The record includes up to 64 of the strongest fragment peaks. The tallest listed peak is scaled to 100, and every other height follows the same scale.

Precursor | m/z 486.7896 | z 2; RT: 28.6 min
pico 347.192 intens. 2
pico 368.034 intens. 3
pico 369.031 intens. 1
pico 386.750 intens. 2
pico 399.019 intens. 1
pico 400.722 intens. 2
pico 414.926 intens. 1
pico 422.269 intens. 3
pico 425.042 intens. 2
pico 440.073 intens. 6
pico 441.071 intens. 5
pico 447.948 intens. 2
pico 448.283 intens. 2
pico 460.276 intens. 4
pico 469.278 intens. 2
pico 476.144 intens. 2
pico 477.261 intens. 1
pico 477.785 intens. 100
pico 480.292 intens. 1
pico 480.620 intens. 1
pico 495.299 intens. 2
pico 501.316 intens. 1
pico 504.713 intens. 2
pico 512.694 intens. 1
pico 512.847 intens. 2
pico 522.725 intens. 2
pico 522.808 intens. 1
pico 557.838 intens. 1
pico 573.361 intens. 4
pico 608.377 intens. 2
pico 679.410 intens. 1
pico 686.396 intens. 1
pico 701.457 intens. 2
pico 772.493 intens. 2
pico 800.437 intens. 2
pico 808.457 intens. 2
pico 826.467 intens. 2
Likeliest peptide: EAAKILAEK (prob. 99%)
Modifications: none | Monoisotopic mass: 971.5651 Da | Precursor mass error: -0.5 ppm | Cleavages seen: 7 of 8 | Protein match: MAP7 domain-containing protein 2 (MAP7D2, Q96T17) | Protein positions: 399-407 | Residues whose order the peaks leave open: A7-E8
Assignments: 347.19 = y3, 386.75 = y7^2, 422.27 = y8^2, 460.28 = y4, 477.79 = precursor-H2O^2, 573.36 = y5, 608.38 = b6-H2O, 679.41 = b7-H2O, 701.46 = y6, 772.49 = y7, 808.46 = b8-H2O, 826.47 = b8

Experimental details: Taxonomy: Homo sapiens. Sample details: material: kidney tumor tissue; clinical group: clear cell renal cell carcinoma. Digestion enzyme: none used. MS instrument: LTQ Orbitrap | fragmentation: CID.